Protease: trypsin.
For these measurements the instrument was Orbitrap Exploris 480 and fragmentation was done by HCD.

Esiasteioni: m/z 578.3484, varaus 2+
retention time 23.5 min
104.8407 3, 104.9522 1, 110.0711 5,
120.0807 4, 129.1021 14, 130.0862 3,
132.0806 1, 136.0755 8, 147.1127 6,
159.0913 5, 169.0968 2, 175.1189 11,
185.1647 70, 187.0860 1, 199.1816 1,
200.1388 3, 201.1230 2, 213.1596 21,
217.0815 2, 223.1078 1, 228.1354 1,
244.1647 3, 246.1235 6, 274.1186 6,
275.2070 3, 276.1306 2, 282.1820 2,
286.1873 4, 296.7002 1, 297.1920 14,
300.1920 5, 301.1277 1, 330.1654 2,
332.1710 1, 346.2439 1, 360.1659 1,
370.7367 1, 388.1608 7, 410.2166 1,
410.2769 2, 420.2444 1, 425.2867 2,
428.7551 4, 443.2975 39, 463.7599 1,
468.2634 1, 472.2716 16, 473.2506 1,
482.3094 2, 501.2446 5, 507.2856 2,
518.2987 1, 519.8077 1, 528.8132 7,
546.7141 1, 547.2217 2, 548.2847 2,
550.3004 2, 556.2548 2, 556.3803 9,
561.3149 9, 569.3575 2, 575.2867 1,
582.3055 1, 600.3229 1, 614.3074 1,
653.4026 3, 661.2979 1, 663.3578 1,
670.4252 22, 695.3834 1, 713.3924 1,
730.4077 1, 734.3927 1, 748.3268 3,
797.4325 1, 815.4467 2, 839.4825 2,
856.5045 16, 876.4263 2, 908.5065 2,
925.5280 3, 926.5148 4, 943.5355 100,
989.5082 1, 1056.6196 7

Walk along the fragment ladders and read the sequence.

At charge 2+, a precursor m/z of 578.3484 gives a neutral mass of 1154.682 Da.

y series, reading in from the C-terminus, initial value water plus a proton (19.018):
y1 147.1127: +128.0949 = K
y2 275.2070: +128.0943 = K
y3 346.2439: +71.0369 = A
y4 443.2975: +97.0536 = P
y5 556.3803: +113.0828 = L/I
y6 670.4252: +114.0449 = N
y7 856.5045: +186.0793 = W
y8 943.5355: +87.0310 = S
y9 1056.6196: +113.0841 = L/I
The gap from the last y ion to the whole peptide (MH+) is 99.07, which corresponds to V

b-ion series, N-terminus onward, starting at 1.007 (a proton):
b2 213.1596: +212.1523 = a mass that would fit L/I + V
b3 300.1920: +87.0324 = S
b? 713.3924: +413.2004 = residues left unassigned

The matched peptide reads VISWNLPAKK and has a calculated mass of 1154.681 Da. The steps do not tell L from I, so the letters chosen there are not shown by the ladders.

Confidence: 0.99
Peaks accounted for:
147.1127 y1+
275.2070 y2+
346.2439 y3+
443.2975 y4+
556.3803 y5+
670.4252 y6+
856.5045 y7+
428.7551 y7++
943.5355 y8+
472.2716 y8++
1056.6196 y9+
528.8132 y9++
213.1596 b2+
300.1920 b3+
713.3924 b6+
129.1021 y1-H2O+
130.0862 y1-NH3+
425.2867 y4-H2O+
653.4026 y6-NH3+
839.4825 y7-NH3+
420.2444 y7-NH3++
925.5280 y8-H2O+
926.5148 y8-NH3+
463.7599 y8-NH3++
519.8077 y9-H2O++
282.1820 b3-H2O+
468.2634 b4-H2O+
582.3055 b5-H2O+
695.3834 b6-H2O+
185.1647 a2+
169.0968 PA internal
200.1388 AK internal
201.1230 IS internal
228.1354 NL internal
246.1235 SW-CO internal
274.1186 SW internal
297.1920 PAK internal
301.1277 WN internal
388.1608 SWN internal
410.2769 LPAK internal
501.2446 ISWN internal
159.0913 immonium W